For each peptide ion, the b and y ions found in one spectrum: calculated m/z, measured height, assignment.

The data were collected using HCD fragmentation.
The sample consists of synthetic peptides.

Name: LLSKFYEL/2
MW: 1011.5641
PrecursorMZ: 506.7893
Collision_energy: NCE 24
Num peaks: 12
132.102 240 y1
227.175 330 b2
261.145 40 y2
314.207 20 b3
441.242 70 b7 2+
571.276 20 y4
589.371 20 b5
699.371 30 y5
752.434 70 b6
786.403 999 y6
881.477 320 b7
899.487 200 y7

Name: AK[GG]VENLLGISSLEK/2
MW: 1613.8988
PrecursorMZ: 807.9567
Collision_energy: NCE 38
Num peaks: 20
147.113 270 y1
276.155 350 y2
314.182 380 b2
389.239 240 y3
413.251 370 b3
470.267 80 b8 2+
476.271 440 y4
542.293 70 b4
563.304 999 y5
656.336 40 b5
676.388 210 y6
733.409 879 y7
769.420 90 b6
846.493 529 y8
882.504 40 b7
939.526 70 b8
959.577 200 y9
1073.620 180 y10
1202.663 250 y11
1301.731 250 y12

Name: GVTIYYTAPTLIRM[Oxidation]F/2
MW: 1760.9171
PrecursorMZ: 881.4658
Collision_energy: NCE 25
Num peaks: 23
157.097 30 b2
258.145 280 b3
313.122 20 y2
371.229 180 b4
469.223 180 y3
534.292 120 b5
582.307 80 y4
614.823 10 y10 2+
695.391 30 y5
696.355 40 y11 2+
697.356 60 b6
752.897 20 y12 2+
796.439 20 y6
798.403 40 b7
803.421 10 y13 2+
869.440 60 b8
893.491 999 y7
964.528 420 y8
1065.576 519 y9
1228.639 460 y10
1391.703 340 y11
1449.810 10 b13
1504.787 20 y12

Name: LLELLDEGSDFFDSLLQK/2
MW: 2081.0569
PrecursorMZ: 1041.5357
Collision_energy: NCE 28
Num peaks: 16
147.113 100 y1
227.175 539 b2
275.171 110 y2
356.218 999 b3
388.255 300 y3
469.302 739 b4
582.386 130 b5
588.372 130 y5
703.398 150 y6
850.467 350 y7
863.930 110 y15 2+
1112.562 260 y9
1256.616 839 y11
1385.658 280 y12
1500.685 549 y13
1613.769 120 y14

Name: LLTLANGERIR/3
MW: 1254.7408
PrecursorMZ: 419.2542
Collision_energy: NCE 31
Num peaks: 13
175.119 190 y1
222.656 10 y3 2+
227.175 80 b2
288.203 20 y2
328.223 10 b3
372.709 30 y6 2+
408.228 170 y7 2+
444.304 30 y3
464.770 180 y8 2+
515.294 999 y9 2+
571.836 290 y10 2+
744.411 30 y6
815.448 70 y7